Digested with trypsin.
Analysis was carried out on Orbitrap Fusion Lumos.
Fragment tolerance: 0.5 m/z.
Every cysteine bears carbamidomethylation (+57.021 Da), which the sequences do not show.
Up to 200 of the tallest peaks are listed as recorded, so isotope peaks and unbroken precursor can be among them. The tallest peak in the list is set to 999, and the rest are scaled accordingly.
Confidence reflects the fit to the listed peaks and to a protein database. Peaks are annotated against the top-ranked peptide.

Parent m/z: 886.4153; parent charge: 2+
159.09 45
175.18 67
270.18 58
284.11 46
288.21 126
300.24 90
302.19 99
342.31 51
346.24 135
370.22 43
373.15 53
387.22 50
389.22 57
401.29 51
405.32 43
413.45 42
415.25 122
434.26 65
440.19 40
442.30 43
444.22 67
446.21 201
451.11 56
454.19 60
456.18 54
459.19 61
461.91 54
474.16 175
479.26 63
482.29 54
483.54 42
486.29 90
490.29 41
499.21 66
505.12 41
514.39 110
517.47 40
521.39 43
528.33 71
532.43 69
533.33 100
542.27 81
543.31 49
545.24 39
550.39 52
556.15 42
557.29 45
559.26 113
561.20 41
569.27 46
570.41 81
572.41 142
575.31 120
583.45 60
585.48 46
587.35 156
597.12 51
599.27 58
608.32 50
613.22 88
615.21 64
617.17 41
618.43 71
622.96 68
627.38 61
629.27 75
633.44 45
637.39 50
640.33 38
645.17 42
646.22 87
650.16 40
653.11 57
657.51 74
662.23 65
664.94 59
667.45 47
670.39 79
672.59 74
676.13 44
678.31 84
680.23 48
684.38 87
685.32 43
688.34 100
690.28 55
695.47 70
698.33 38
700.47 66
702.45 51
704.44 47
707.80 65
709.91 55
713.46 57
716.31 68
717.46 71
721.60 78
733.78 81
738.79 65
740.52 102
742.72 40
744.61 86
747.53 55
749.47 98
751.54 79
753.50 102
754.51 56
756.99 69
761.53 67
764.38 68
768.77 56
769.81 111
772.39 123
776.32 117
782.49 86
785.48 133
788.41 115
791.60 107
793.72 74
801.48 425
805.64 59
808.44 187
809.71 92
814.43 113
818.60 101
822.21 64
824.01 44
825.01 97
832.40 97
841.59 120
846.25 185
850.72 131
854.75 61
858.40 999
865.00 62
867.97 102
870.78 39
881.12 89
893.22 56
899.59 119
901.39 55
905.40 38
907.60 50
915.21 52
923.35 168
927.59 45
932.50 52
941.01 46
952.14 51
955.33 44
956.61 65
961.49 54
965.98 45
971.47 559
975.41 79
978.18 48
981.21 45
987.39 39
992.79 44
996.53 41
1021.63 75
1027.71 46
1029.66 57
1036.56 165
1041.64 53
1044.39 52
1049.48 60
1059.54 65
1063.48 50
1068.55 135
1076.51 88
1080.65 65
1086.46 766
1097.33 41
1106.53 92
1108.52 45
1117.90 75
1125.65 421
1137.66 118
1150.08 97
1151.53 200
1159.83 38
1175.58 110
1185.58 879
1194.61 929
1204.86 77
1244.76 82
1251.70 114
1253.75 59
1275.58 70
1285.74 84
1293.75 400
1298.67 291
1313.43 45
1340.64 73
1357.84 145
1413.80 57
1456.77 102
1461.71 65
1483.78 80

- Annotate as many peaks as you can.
  159.09 (Imm-W); 175.18 (y1); 270.18 (b3-H2O); 288.21 (b3); 346.24 (y4); 444.22 (y5-NH3); 446.21 (a4); 456.18 (b4-H2O); 474.16 (b4); 486.29 (y11^2); 557.29 (y7-H2O); 559.26 (a5); 569.27 (b5-H2O); 575.31 (y7); 587.35 (b5); 801.48 (y9 or b7); 858.40 (y10); 971.47 (y11); 1068.55 (b10); 1086.46 (y12); 1185.58 (y13); 1298.67 (y14); 1483.78 (b15)

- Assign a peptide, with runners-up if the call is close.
  TADWIVDLGPEGGDGGGR
P(correct): 99%